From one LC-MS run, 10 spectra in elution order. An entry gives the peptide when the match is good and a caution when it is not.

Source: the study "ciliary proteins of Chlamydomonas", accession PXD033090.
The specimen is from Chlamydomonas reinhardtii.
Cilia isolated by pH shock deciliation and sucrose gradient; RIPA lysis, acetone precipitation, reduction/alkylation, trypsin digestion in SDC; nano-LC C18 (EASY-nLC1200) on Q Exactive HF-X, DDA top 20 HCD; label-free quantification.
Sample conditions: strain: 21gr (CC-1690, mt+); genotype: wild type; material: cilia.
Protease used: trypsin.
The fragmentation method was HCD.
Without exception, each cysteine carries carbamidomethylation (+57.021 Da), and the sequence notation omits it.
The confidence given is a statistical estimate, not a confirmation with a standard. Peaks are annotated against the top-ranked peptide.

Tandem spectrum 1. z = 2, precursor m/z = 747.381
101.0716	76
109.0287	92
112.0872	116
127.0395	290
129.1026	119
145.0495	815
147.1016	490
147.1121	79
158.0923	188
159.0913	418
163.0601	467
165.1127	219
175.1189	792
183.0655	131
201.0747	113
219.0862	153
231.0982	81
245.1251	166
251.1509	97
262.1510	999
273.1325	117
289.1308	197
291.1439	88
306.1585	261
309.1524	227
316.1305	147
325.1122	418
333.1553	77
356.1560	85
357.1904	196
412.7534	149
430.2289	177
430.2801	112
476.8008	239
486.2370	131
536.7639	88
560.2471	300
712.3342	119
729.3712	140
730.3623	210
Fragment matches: -
Top hit: no peptide assigned

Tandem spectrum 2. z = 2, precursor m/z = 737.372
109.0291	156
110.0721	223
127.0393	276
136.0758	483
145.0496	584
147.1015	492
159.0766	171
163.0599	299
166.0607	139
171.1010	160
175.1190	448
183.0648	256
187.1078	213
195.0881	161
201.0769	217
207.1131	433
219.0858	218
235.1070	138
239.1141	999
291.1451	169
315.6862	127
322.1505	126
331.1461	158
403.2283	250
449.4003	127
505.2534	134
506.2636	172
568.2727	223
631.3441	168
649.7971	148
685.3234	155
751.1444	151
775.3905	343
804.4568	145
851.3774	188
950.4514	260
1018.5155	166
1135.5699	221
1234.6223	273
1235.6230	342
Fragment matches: -
Top hit: not identified

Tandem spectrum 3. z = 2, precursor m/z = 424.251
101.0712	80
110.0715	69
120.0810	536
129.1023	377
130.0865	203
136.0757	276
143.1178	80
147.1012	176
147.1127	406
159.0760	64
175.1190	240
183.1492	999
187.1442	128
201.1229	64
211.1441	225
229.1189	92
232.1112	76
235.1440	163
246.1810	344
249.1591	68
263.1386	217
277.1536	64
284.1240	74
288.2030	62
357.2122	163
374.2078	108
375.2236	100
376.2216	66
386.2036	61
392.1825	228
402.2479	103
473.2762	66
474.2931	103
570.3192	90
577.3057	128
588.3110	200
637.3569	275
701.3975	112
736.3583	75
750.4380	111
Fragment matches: 183.1492 is a2; 147.1127 is y1; 129.1023 is y1-18; 246.1810 is y2; 136.0757 is imm(Y); 637.3569 is y5; 392.1825 is int YVE; 211.1441 is b2; 263.1386 is int YV; 130.0865 is y1-17; 235.1440 is int YV-28; 357.2122 is y3-18; 750.4380 is y6; 374.2078 is b3; 474.2931 is y4; 375.2236 is y3; 229.1189 is int VE; 249.1591 is int IY-28; 376.2216 is int IYV; 473.2762 is b4; 277.1536 is int IY; 201.1229 is int VE-28
Top hit: PIYVEVK (highly likely, 90%)
Likely co-fragmented peptide: KGAEIALGEVQR, 3+, precursor 424.24. Ions: 175.1190 is y1; 386.2036 is b4; 402.2479 is y3; 588.3110 is y5; 701.3975 is y6

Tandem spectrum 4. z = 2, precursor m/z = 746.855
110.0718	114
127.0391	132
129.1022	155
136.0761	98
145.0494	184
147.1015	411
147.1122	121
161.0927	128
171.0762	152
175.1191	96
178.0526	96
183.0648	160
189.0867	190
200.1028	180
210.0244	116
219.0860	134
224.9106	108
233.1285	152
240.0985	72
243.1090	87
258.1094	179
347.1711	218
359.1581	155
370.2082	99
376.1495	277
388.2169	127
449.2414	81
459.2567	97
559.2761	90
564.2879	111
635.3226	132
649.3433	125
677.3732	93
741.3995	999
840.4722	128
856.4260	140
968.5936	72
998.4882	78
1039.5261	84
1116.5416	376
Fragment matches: 741.3995 is y7; 1116.5416 is y10; 376.1495 is int PYD; 189.0867 is b2; 258.1094 is b3-18; 359.1581 is b4-18; 171.0762 is b2-18; 856.4260 is y8; 161.0927 is a2; 136.0761 is imm(Y); 175.1191 is y1
Top hit: TSSTPYDPANLGNR (highly likely, 90%)
Organism: Chlamydomonas reinhardtii

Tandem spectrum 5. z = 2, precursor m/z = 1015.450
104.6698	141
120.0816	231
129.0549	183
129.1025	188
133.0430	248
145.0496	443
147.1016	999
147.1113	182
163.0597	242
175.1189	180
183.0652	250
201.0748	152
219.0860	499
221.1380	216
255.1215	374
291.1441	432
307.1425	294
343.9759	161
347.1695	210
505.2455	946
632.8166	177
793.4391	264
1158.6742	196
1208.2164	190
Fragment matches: -
Top hit: unassigned

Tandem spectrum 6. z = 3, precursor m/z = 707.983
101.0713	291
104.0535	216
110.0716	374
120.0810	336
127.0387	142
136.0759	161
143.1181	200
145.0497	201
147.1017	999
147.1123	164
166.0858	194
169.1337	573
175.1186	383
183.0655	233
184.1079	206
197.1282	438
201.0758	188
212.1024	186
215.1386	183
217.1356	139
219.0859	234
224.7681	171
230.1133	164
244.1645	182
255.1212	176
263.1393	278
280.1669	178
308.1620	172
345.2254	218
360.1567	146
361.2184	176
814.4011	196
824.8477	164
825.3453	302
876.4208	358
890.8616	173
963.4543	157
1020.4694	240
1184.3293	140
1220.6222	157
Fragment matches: 175.1186 is y1; 110.0716 is imm(H); 876.4208 is y8; 120.0810 is imm(F); 825.3453 is y15^2 13C; 101.0713 is a1; 1020.4694 is y10; 345.2254 is y3; 104.0535 is imm(M); 212.1024 is b2-18; 230.1133 is b2; 824.8477 is y15^2; 963.4543 is y9
Top hit: QTLMFDDNHGSPTSMDVAR (highly likely, 90%)

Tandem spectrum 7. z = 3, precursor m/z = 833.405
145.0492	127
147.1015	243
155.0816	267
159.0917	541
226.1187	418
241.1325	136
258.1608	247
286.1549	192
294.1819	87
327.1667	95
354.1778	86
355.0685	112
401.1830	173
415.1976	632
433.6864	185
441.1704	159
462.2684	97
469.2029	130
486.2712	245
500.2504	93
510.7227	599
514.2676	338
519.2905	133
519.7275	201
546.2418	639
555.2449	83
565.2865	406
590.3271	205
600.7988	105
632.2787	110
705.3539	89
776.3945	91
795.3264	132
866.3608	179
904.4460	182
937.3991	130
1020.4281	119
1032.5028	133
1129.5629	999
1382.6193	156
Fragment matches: -
Top hit: no reliable match

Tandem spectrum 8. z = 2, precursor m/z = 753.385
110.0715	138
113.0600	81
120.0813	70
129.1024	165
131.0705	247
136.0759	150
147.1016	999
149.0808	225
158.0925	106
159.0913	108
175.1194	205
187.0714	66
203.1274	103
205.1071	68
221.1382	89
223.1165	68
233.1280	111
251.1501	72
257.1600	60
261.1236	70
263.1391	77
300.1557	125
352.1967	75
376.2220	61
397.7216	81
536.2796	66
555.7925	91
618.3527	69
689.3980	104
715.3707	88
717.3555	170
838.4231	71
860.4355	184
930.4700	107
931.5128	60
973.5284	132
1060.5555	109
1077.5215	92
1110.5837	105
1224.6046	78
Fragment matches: 175.1194 is y1; 136.0759 is imm(Y); 1060.5555 is y10; 158.0925 is a2; 618.3527 is y6; 257.1600 is y2-17; 931.5128 is y9
Top hit: NAPYEELASGSIVR (highly likely, 90%)
Organism: Chlamydomonas reinhardtii

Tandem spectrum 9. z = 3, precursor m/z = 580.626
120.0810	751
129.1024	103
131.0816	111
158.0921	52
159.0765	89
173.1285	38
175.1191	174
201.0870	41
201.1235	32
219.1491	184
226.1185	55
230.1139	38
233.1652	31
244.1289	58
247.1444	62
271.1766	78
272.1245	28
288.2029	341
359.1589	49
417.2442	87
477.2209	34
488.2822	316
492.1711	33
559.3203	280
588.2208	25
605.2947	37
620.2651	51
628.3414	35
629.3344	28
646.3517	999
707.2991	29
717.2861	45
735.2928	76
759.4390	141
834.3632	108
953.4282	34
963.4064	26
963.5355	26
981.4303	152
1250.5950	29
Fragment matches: -
Top hit: unassigned

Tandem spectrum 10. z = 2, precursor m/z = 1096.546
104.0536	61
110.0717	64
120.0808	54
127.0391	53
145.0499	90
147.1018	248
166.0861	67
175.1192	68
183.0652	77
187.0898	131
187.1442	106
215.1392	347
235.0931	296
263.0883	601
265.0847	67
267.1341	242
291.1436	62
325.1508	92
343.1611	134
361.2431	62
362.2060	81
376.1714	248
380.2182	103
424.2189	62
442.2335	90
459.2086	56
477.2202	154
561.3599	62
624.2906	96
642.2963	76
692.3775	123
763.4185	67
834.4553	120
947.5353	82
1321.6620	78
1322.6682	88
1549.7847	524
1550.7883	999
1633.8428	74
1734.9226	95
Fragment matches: -
Top hit: none found